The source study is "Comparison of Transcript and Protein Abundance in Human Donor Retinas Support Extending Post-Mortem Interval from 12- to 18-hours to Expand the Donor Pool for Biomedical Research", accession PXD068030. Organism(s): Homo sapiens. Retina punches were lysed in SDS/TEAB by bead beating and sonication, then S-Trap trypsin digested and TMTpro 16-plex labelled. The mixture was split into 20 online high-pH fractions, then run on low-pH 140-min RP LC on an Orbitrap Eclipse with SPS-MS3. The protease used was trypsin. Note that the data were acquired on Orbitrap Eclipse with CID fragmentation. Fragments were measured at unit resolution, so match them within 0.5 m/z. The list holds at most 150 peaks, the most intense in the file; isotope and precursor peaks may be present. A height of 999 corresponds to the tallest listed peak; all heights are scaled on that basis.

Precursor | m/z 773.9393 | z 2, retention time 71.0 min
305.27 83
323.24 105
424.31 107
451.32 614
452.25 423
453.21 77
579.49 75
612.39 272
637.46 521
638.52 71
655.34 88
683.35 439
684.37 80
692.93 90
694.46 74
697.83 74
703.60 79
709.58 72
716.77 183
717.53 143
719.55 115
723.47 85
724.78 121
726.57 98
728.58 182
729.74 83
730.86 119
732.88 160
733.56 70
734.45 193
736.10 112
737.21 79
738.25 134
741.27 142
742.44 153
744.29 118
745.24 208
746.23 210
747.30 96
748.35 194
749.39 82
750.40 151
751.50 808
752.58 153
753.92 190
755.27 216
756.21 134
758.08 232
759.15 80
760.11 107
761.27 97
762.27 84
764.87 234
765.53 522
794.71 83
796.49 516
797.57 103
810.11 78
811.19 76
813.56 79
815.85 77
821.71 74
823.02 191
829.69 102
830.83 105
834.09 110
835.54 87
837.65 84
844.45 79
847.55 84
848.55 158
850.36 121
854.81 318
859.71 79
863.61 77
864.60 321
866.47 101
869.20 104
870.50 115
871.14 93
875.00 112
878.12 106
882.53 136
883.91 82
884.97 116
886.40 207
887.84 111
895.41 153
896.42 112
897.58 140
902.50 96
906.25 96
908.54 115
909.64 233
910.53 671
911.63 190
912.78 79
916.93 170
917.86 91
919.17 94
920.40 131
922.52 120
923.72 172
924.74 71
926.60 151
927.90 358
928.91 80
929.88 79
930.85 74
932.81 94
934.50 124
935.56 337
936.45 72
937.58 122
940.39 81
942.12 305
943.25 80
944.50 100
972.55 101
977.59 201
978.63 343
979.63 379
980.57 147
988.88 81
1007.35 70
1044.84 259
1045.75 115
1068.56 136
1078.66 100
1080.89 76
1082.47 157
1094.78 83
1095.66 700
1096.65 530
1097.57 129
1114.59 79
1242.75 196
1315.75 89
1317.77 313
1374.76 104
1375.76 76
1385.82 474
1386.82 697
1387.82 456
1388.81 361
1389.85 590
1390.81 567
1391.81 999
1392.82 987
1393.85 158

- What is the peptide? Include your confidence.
  (+304.21)-FC(+57.02)ALNWK(+304.21) (confident)

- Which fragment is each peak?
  {"451.32": "y(1)+", "637.46": "y(2)+", "751.50": "y(3)+", "864.60": "y(4)+", "935.56": "y(5)+", "1095.66": "y(6)+", "612.39": "b(2)+", "683.35": "b(3)+", "796.49": "b(4)+", "910.53": "b(5)+", "733.56": "y(3)-H2O+", "734.45": "y(3)-NH3+", "847.55": "y(4)-NH3+", "424.31": "a(1)+", "655.34": "a(3)+", "1078.66": "y(6)-NH3+ or b(6)-H2O+", "638.52": "y(2)+ 13C", "684.37": "b(3)+ 13C", "752.58": "y(3)+ 13C", "797.57": "b(4)+ 13C", "911.63": "b(5)+ 13C", "936.45": "y(5)+ 13C"}

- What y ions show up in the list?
  y1, y2, y3, y4, y5 and y6.

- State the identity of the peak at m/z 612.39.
  m/z 612.39 is labelled b(2)+, which refers to the first 2 residues (FC), charge 1+.

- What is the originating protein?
  Regucalcin (RGN, Q15493), residues 77 to 83.

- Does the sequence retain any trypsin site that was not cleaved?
  No missed sites.